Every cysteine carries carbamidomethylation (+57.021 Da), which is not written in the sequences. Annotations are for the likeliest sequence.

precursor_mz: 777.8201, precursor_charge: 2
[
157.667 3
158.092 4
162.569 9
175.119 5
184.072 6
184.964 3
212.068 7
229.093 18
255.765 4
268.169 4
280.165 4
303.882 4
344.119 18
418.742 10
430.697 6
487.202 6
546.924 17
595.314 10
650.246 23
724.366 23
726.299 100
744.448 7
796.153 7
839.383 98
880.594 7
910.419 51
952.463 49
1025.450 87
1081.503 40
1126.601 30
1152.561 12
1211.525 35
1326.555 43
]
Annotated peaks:
175.119  y1 +R
726.299  y6
839.383  y7 +L
910.419  y8 +A
1025.450  y9 +D
1211.525  y10 +W
1326.555  y11 +D
229.093  b2 +NN
344.119  b3 +D
158.092  y1-NH3
212.068  b2-NH3
Suggested sequence: NNDWDALGCGYNR
Probability correct: 99%
Modified residues: only the fixed ones
Calculated mass: 1553.6317 Da
Cleavages seen: 7 of 12
Precursor neutral mass: 1553.626 Da

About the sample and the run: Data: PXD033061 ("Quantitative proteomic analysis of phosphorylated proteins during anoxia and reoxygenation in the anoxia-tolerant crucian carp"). Organism: Carassius carassius. Conditions of this sample: material: brain; extract: phosphopeptides (TiO2 enrichment). Digestion of the proteins employed trypsin. The peptides were measured on Q Exactive.